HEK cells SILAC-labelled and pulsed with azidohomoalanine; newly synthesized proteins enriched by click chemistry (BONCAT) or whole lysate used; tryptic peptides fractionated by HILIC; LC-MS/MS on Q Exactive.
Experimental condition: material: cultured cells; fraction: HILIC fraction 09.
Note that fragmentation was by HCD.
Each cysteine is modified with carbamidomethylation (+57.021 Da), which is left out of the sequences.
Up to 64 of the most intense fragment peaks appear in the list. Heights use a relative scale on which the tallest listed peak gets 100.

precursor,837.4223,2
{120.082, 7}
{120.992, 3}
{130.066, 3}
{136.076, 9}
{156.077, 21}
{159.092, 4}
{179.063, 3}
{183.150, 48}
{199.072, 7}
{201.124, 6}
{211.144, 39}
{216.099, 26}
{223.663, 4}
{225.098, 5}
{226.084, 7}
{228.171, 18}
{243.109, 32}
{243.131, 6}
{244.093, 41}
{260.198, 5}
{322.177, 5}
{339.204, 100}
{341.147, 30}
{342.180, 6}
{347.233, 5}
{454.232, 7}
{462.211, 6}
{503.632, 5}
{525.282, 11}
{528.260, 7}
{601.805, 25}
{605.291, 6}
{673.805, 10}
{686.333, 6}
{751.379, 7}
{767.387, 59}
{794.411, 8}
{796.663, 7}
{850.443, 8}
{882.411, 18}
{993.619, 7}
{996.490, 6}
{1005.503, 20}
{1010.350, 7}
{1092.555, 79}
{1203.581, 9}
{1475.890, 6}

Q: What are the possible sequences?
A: NEPIQPIDPAAWVSH (prob. 99%)

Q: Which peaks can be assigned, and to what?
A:
156.077	y1
243.109	y2
342.180	y3
528.260	y4
767.387	y7
882.411	y8
1092.555	y10
244.093	b2
341.147	b3
454.232	b4
225.098	y2-H2O
1203.581	y11-NH3
601.805	y11-H2O^2
226.084	b2-H2O
216.099	a2
183.150	PI-CO internal
211.144	PI internal
339.204	PIQ internal
525.282	PAAWV internal
159.092	W immonium

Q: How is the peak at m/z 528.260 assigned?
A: The m/z 528.260 peak is y4, meaning the last 4 residues (WVSH), charge 1+.

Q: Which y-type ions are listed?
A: y1, y2, y3, y4, y7, y8 and y10.

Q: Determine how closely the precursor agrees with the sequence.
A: Referenced to the computed m/z of 837.4177, the error is +5.4 ppm.